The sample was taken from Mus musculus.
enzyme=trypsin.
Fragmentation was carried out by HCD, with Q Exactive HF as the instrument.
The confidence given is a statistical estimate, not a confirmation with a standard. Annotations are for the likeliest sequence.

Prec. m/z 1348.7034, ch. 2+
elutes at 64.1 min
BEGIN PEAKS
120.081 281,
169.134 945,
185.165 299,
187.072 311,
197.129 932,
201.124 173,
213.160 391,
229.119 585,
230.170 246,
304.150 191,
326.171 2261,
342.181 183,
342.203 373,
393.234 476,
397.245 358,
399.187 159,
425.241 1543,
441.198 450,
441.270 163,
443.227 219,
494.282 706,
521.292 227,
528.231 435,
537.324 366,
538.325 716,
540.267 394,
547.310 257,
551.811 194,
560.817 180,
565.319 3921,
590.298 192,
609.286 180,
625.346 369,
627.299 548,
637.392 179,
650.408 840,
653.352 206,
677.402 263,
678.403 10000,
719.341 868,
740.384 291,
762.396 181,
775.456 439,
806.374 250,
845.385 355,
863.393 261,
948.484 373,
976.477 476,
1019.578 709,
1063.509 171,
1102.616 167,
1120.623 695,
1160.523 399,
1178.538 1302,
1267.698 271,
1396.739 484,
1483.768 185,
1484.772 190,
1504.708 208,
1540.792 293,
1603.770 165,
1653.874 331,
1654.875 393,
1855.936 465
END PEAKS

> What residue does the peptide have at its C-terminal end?
Glycine, symbol G.

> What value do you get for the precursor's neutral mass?
Applying (m/z − 1.00728) × 2 yields 2695.392 Da.

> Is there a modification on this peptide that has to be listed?
Yes, the following: a TMT 6/10/11-plex tag on the N-terminus.

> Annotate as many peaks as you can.
304.150 y3 +VEG, 393.234 b1 +[TMT6plex]-Y, 494.282 b2 +T, 565.319 b3 +A, 678.403 b4 +L, 775.456 b5 +P, 1019.578 b7 +PF, 1120.623 b8 +T, 1267.698 b9 +F, 1396.739 b10 +E, 1483.768 b11 +S, 1540.792 b12 +G, 1653.874 b13 +I, 1855.936 b15 +SD, 187.072 y2-18, 547.310 b3-18, 1102.616 b8-18, 537.324 a3, 650.408 a4, 169.134 int. PV-28, 185.165 int. VI-28, 197.129 int. PV, 201.124 int. IS, 213.160 int. VI, 229.119 int. VE, 326.171 int. PVE, 342.181 int. PPF, 342.203 int. EVI, 399.187 int. SDPV, 425.241 int. PVEV, 441.198 int. DPVE, 441.270 int. VEVI, 443.227 int. PPFT, 538.325 int. PVEVI, 590.298 int. PPFTF, 637.392 int. PVEVIV, 719.341 int. PPFTFE, 120.081 immonium F, 230.170 tag ion, 1484.772 b11 13C, 1654.875 b13 13C

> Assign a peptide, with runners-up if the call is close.
[TMT6plex]-YTALPPFTFESGISDPVEVIVEG
Conf.: 99%

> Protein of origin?
Alpha-1B-glycoprotein (A1bg, Q19LI2), residues 490 to 512.

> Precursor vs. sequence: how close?
The theoretical value, m/z 1348.6991, yields a relative error of +3.2 ppm.

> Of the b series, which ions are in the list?
b1, b2, b3, b4, b5, b7, b8, b9, b10, b11, b12, b13 and b15.